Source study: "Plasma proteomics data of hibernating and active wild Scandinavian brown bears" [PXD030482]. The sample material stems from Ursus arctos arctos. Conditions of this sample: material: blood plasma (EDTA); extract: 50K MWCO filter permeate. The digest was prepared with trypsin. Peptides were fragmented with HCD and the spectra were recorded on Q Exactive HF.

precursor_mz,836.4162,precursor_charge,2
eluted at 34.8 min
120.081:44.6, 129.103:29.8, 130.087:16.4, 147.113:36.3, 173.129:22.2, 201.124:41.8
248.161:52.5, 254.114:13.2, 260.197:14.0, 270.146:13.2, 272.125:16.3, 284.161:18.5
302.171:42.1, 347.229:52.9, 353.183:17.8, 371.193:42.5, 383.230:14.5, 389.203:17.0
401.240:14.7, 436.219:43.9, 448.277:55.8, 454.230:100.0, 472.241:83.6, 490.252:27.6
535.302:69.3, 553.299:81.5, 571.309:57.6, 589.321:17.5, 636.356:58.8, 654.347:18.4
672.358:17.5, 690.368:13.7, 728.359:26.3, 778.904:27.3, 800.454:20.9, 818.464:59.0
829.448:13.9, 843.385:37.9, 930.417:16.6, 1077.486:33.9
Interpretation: DLRDEVN[Deamidated]SFFSTLK (confident, 98%)
Formula: C74H114N18O26; Calculated monoisotopic mass: 1670.8152 Da; Precursor error: +1.6 ppm; Share of listed intensity explained: 32%; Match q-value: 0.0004; Stretches of unproven order: L2-V6, S11-T12
Peak identities: 448.277 is y4, 120.081 is imm(F), 302.171 is internal-STL, 201.124 is a2, 843.385 is b7, 147.113 is y1, 1077.486 is b9, 129.103 is y1-H2O, 778.904 is y13^2+, 728.359 is b6, 284.161 is internal-STL-H2O, 930.417 is b8, 130.087 is y1-NH3, 260.197 is y2, 829.448 is y7